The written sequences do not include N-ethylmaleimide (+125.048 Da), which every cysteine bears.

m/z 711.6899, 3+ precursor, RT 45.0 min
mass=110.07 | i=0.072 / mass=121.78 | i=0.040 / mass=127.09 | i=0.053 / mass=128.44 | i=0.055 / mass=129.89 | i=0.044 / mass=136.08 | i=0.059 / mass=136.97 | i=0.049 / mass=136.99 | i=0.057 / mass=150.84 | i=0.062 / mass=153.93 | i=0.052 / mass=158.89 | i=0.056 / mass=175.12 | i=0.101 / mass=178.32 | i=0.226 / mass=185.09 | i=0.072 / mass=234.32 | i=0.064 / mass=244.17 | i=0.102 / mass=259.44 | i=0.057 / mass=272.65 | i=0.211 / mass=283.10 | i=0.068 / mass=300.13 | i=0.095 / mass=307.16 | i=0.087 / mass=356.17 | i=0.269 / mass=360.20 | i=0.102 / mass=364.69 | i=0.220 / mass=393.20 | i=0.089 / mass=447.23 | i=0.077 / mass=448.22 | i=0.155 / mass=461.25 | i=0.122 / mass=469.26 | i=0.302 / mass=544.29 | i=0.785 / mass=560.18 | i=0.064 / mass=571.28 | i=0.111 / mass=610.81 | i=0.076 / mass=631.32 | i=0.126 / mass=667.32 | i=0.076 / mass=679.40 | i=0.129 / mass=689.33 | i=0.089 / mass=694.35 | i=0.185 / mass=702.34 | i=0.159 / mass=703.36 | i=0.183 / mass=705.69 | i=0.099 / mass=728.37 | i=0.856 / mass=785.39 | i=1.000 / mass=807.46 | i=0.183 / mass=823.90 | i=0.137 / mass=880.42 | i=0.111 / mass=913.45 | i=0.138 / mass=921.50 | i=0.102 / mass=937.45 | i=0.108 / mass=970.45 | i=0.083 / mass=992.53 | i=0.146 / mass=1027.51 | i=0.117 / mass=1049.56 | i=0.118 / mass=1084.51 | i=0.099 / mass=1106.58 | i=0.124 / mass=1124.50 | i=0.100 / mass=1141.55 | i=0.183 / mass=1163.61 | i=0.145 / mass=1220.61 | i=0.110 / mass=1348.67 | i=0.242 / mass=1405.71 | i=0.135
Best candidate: FAHLPLQGGAGGGGQGPSPSGAGR (confidence 0.99)
Formula: C91H141N31O29
Calculated monoisotopic mass: 2132.0511 Da
Explained intensity: 82%
Bonds covered: 17 of 23
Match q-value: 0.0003
Annotated peaks: 175.12 (y1) | 360.20 (y4) | 447.23 (y5) | 544.29 (y6) | 272.65 (y6 2+) | 631.32 (y7) | 728.37 (y8) | 364.69 (y8 2+) | 785.39 (y9) | 393.20 (y9 2+) | 913.45 (y10) | 970.45 (y11) | 1027.51 (y12) | 1084.51 (y13) | 1141.55 (y14) | 571.28 (y14 2+) | 356.17 (b3) | 469.26 (b4) | 679.40 (b6) | 807.46 (b7) | 921.50 (b9) | 461.25 (b9 2+) | 992.53 (b10) | 1049.56 (b11) | 1106.58 (b12) | 1163.61 (b13) | 1220.61 (b14) | 610.81 (b14 2+) | 1348.67 (b15) | 1405.71 (b16) | 703.36 (b16 2+) | 307.16 (y7-H2O 2+) | 448.22 (y10-H2O 2+) | 1124.50 (y14-NH3) | 823.90 (y20-H2O 2+) | 694.35 (b16-H2O 2+) | 705.69 (precursor-H2O 3+) | 185.09 (int PS) | 300.13 (int GGGQ) | 110.07 (imm(H))

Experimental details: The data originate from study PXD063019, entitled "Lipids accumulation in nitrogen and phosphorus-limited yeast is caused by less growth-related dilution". The study's record names Yarrowia lipolytica and Rhodotorula toruloides. Sample conditions: strain: IFO0880; material: cells; method: label-free data-dependent acquisition, Orbitrap Fusion Lumos. The sample was digested using trypsin. Ion dissociation was performed by HCD.